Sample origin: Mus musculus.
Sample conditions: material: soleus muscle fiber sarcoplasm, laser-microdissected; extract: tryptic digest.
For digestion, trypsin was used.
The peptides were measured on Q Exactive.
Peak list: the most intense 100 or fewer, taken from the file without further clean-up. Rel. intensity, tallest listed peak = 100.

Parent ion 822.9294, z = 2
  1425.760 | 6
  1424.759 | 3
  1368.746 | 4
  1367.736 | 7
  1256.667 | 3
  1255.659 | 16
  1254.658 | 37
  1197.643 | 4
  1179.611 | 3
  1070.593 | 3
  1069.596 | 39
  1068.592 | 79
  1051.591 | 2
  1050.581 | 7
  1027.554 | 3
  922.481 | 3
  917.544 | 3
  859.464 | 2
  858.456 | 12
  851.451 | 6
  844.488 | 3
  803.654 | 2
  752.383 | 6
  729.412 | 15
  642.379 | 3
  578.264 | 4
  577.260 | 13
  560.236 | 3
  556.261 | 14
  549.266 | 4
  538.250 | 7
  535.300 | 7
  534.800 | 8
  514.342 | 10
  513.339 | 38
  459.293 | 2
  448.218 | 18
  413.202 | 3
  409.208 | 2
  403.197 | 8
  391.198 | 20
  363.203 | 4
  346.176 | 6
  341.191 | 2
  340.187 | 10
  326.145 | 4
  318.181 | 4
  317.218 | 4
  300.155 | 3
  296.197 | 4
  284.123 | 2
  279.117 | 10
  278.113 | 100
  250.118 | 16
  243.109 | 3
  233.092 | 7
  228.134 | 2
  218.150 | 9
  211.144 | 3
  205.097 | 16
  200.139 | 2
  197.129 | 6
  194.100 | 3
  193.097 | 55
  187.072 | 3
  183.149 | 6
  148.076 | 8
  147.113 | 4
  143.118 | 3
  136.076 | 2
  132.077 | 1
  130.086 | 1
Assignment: [Carbamidomethyl]-YGIGEPLESEPVVAK (prob. 0.90)
Modifications: carbamidomethylation on the N-terminus
Molecular formula: C74H117N17O25
Backbone bonds with an ion: 12 of 14
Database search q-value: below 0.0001
From protein: Titin (Ttn, A2ASS6)
Taxon: Mus musculus
Precursor neutral mass: 1643.844 Da
What each peak is:
| m/z | ion |
|---|---|
| 130.086 | y1-NH3 |
| 136.076 | imm(Y) |
| 147.113 | y1 |
| 183.149 | internal PL-CO |
| 187.072 | internal GE |
| 193.097 | a1 |
| 194.100 | a1 isotope |
| 197.129 | internal PV |
| 200.139 | y2-H2O |
| 211.144 | internal PL |
| 218.150 | y2 |
| 228.134 | internal GIG |
| 250.118 | a2 |
| 278.113 | b2 |
| 279.117 | b2 isotope |
| 284.123 | internal GEP |
| 296.197 | internal PVV |
| 300.155 | internal IGE |
| 317.218 | y3 |
| 340.187 | internal EPL |
| 341.191 | internal EPL isotope |
| 363.203 | a3 |
| 391.198 | b3 |
| 413.202 | internal SEPV |
| 448.218 | b4 |
| 513.339 | y5 |
| 514.342 | y5 isotope |
| 534.800 | y10 2+ |
| 535.300 | y10 2+ isotope |
| 549.266 | a5 |
| 556.261 | internal PLESE |
| 577.260 | b5 |
| 578.264 | b5 isotope |
| 642.379 | y6 |
| 729.412 | y7 |
| 858.456 | y8 |
| 859.464 | y8 isotope |
| 1050.581 | y10-H2O |
| 1051.591 | y10-H2O isotope |
| 1068.592 | y10 |
| 1069.596 | y10 isotope |
| 1070.593 | y10 2nd isotope |
| 1197.643 | y11 |
| 1254.658 | y12 |
| 1255.659 | y12 isotope |
| 1256.667 | y12 2nd isotope |
| 1367.736 | y13 |
| 1368.746 | y13 isotope |
| 1424.759 | y14 |